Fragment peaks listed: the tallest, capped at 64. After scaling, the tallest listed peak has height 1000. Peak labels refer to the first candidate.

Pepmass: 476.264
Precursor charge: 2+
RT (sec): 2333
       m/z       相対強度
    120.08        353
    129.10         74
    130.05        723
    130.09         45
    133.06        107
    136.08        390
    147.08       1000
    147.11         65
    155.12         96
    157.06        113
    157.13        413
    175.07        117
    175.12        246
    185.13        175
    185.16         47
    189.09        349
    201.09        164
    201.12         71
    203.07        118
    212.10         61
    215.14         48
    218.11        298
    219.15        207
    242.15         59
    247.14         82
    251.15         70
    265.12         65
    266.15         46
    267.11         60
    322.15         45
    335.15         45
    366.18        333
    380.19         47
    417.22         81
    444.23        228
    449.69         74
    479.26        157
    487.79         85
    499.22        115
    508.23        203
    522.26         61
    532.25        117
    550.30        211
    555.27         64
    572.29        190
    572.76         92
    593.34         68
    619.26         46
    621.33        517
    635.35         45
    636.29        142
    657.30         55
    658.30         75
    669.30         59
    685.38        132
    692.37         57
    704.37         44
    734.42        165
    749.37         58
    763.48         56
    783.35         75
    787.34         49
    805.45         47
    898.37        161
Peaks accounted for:
- y(1)-NH3, 130.05
- y(1), 147.08
- y(2)-NH3, 201.09
- a(2), 201.12
- y(2), 218.11
- b(3), 366.18
- int EHI, 380.19
- b(4), 479.26
- b(5), 550.30
- a(6), 593.34
- b(6), 621.33
- b(7), 734.42
- b(8), 805.45
Sequence: VEHIAALAQ, confident, 99%
Theoretical neutral mass: 950.5185 Da | Share of listed intensity explained: 39% | Bonds covered: 6 of 8 | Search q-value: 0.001 | Source protein: Alpha-actinin-3 (Actn3, O88990) | Protein positions: 464-472 | Species: Mus musculus | Measured neutral mass: 950.513 Da | Specificity: one end was not made by the enzyme | Residues whose order the peaks leave open: V1-H3

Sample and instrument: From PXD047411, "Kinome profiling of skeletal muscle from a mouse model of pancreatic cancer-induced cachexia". The sample is from Mus musculus. Sample conditions: strain: C57BL/6J; material: quadriceps muscle; extract: multiplexed kinase inhibitor bead enrichment. Enzyme used for proteolysis: trypsin. Instrument: Q Exactive HF (fragmentation by HCD).